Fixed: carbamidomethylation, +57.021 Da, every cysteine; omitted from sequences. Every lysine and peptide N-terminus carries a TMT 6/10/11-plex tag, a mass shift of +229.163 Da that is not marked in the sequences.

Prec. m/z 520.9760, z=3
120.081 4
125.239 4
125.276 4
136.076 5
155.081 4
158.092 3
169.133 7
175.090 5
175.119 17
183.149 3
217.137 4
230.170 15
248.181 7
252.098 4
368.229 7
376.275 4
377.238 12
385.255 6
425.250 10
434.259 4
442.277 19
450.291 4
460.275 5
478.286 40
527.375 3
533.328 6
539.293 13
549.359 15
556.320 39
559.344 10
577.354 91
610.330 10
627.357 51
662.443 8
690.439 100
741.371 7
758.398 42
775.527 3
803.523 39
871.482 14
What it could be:
1) FTVLLMANGPLR (prob. 99%)
Formula: C69[13C]4H122N17[15N]O17S; Precursor error: +0.1 ppm; Explained intensity: 91%; Bond coverage: 10 of 11; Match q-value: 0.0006; Protein: Proliferation-associated 2G4, b (pa2g4b, A0A8C5CTF8); Protein positions: 321-332; Precursor neutral mass: 1559.906 Da; Residues the ladder does not order: P10-L11
Identified fragments:
120.081 4 [imm F]
125.239 4 [?]
125.276 4 [?]
136.076 5 [?]
155.081 4 [int(GP)]
158.092 3 [y1-NH3]
169.133 7 [?]
175.090 5 [?]
175.119 17 [y1]
183.149 3 [?]
217.137 4 [?]
230.170 15 [whole tag]
248.181 7 [?]
252.098 4 [?]
368.229 7 [y3-NH3]
376.275 4 [?]
377.238 12 [b1]
385.255 6 [y3]
425.250 10 [y4-NH3]
434.259 4 [?]
442.277 19 [y4]
450.291 4 [a2]
460.275 5 [b2-H2O]
478.286 40 [b2]
527.375 3 [?]
533.328 6 [?]
539.293 13 [y5-NH3]
549.359 15 [a3]
556.320 39 [y5]
559.344 10 [b3-H2O]
577.354 91 [b3]
610.330 10 [y6-NH3]
627.357 51 [y6]
662.443 8 [a4]
690.439 100 [b4]
741.371 7 [y7-NH3]
758.398 42 [y7]
775.527 3 [a5]
803.523 39 [b5]
871.482 14 [y8]

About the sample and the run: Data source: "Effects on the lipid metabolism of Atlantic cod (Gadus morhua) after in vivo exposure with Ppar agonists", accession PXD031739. Source species: Gadus morhua. Conditions of this sample: material: liver. The sample was digested using trypsin. Setup: Q Exactive, HCD.